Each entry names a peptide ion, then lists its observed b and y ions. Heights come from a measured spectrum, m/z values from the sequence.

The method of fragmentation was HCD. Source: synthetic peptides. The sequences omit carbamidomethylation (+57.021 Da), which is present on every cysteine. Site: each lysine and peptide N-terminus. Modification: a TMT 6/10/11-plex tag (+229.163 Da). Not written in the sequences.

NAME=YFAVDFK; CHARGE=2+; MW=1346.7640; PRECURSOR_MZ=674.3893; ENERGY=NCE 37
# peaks
369.223,1 y4++
376.276,28 y1+
393.234,58 b1+
523.344,100 y2+
540.302,40 b2+
611.339,49 b3+
638.371,37 y3+
710.407,25 b4+
737.440,22 y4+
808.477,27 y5+
825.434,69 b5+
955.545,35 y6+
972.503,8 b6+

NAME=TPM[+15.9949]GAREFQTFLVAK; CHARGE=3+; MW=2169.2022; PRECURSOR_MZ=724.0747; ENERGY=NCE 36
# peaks
331.218,100 b1+
376.276,57 y1+
447.313,86 y2+
546.381,57 y3+
659.465,32 y4+
756.379,4 b11++
769.948,4 y11++
798.459,11 y12++
806.534,14 y5+
907.581,7 y6+
920.503,4 y14++

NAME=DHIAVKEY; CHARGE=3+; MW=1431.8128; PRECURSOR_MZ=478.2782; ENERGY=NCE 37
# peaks
182.081,15 y1+
241.632,12 b2++
298.174,9 b3++
333.692,11 b4++
345.197,22 b1+
482.256,100 b2+
561.855,3 b6++
595.340,7 b3+
666.377,9 b4+
668.382,23 y3+
765.446,2 b5+
767.450,17 y4+
838.487,21 y5+

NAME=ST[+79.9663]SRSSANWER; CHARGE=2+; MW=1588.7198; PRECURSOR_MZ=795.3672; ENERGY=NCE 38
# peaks
175.119,100 y1+
304.162,4 y2+
317.202,13 b1+
490.241,7 y3+
498.216,5 b2+
503.247,3 y8++
546.763,24 y9++
604.284,5 y4+
675.321,4 y5+
762.353,8 y6+
849.385,17 y7+
1092.518,7 y9+

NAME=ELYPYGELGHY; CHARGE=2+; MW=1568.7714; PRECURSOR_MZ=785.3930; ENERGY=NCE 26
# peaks
319.140,36 y2+
359.213,7 b1+
376.162,24 y3+
472.297,13 b2+
489.246,15 y4+
618.288,3 y5+
635.360,47 b3+
675.310,8 y6+
694.856,67 b10++
732.413,2 b4+
895.476,16 b5+
935.426,22 y8+
952.498,11 b6+
1081.540,52 b7+
1098.489,6 y9+
1194.624,49 b8+
1211.573,6 y10+
1251.646,100 b9+

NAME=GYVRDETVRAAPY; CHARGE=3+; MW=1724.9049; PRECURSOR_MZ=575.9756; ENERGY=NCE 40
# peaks
182.081,4 y1+
279.134,100 y2+
287.192,9 b1+
350.171,4 y3+
353.216,11 b4++
410.729,20 b5++
450.255,36 b2+
475.251,11 b6++
525.775,13 b7++
549.323,11 b3+
575.309,9 b8++
577.309,3 y5+
589.302,1 y10++
638.836,2 y11++
653.359,1 b9++
676.378,3 y6+
777.425,7 y7+
906.468,5 y8+
1021.495,4 y9+

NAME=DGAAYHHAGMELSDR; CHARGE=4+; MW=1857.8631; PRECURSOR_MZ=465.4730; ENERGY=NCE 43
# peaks
175.119,91 y1+
189.093,2 y3++
290.146,17 y2+
327.830,4 b7+++
345.197,15 b1+
351.509,1 b8+++
370.516,3 b9+++
377.178,100 y3+
402.219,29 b2+
422.711,21 b6++
473.256,48 b3+
490.262,50 y4+
491.241,50 b7++
508.235,1 y9++
526.759,24 b8++
544.293,61 b4+
555.270,61 b9++
619.305,16 y5+
620.790,2 b10++
685.311,2 b11++
707.356,69 b5+
750.345,1 y6+
807.367,4 y7+
844.415,58 b6+
878.404,4 y8+
1015.463,2 y9+

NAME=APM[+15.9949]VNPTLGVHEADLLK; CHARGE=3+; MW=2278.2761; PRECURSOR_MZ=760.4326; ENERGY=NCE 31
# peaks
301.207,7 b1+
376.276,9 y1+
489.360,6 y2+
527.808,14 y7++
602.444,6 y3+
605.853,3 y9++
644.364,2 b4+
662.395,2 y10++
681.874,6 b11++
717.471,6 y4+
746.395,7 b12++
758.407,6 b5+
761.446,100 y12++
781.914,2 b13++
788.508,13 y5+
839.427,6 b14++
895.969,2 b15++
917.551,11 y6+
990.045,2 y16++
1054.609,7 y7+
1126.613,3 b9+
1210.699,4 y9+
1225.681,6 b10+

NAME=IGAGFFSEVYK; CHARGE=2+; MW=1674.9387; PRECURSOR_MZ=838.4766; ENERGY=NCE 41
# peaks
343.254,86 b1+
376.276,99 y1+
400.276,84 b2+
471.313,61 b3+
528.334,86 b4+
539.339,100 y2+
638.407,44 y3+
675.403,72 b5+
767.450,14 y4+
822.471,40 b6+
854.482,31 y5+
909.503,32 b7+
1001.551,16 y6+
1038.546,59 b8+
1137.614,15 b9+
1148.619,4 y7+
1205.640,8 y8+
1276.677,3 y9+
1300.677,4 b10+
1333.699,13 y10+

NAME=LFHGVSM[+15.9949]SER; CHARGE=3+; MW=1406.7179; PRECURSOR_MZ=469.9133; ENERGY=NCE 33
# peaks
175.119,18 y1+
304.162,2 y2+
313.134,3 y5++
314.194,78 b3++
342.705,100 b4++
343.254,20 b1+
391.194,9 y3+
392.239,15 b5++
435.755,7 b6++
459.709,4 y8++
490.323,79 b2+
509.273,1 b7++
538.229,4 y4+
552.789,1 b8++
625.261,28 y5+
627.382,8 b3+
684.403,8 b4+
724.329,5 y6+
781.351,14 y7+
783.471,1 b5+

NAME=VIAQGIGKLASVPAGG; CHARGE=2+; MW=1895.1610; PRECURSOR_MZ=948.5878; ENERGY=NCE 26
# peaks
301.151,19 y4+
329.239,4 b1+
442.323,4 b2+
513.360,2 b3+
558.288,2 y7+
613.405,2 b8++
641.418,2 b4+
669.947,4 b9++
705.466,10 b10++
748.982,15 b11++
798.516,100 b12++
811.524,4 b6+
847.042,2 b13++
882.561,10 b14++
1085.652,4 y10+
1225.803,2 b8+
1255.757,2 y12+
1496.956,2 b11+
1567.937,2 y15+
1596.025,6 b12+

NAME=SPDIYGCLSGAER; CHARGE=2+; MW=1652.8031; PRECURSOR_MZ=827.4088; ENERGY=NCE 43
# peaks
175.119,72 y1+
304.162,8 y2+
317.202,70 b1+
375.199,7 y3+
432.220,14 y4+
519.252,14 y5+
529.282,100 b3+
563.271,3 y10++
632.336,9 y6+
642.366,41 b4+
792.367,7 y7+
805.429,14 b5+
849.388,16 y8+
862.451,17 b6+
1012.452,17 y9+
1022.481,11 b7+
1125.536,40 y10+
1240.563,5 y11+
1337.615,16 y12+